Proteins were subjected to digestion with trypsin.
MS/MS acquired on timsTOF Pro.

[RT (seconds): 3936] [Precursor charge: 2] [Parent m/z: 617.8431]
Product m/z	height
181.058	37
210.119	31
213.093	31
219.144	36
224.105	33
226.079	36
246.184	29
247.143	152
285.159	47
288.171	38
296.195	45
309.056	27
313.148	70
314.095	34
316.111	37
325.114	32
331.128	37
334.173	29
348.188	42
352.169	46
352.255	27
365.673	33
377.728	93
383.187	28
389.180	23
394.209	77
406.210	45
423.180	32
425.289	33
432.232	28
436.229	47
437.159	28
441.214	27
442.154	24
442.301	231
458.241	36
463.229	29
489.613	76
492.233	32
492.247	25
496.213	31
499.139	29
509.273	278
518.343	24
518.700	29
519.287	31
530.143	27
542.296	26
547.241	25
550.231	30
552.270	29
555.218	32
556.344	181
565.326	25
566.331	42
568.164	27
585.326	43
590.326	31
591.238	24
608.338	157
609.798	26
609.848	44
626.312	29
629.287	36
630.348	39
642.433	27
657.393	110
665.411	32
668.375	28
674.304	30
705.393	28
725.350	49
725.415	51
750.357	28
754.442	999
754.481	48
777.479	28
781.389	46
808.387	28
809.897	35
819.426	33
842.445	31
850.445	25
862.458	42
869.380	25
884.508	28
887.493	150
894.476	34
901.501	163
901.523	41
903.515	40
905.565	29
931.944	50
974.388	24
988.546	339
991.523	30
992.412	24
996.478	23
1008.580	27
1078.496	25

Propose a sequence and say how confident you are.
VFSFPTNPVVK (99%)

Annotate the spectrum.
y2 (246.184); y4 (442.301); y5 (556.344); y6 (657.393); y7 (754.442); y7^2+ (377.728); y8 (901.523); y9 (988.546); b2 (247.143); b3 (334.173); b4-H2O (463.229); int(PVV) (296.195); int(PTN) (313.148); int(PTNPV) (509.273); int(PTNPVV) (608.338)

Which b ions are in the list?
b2 and b3.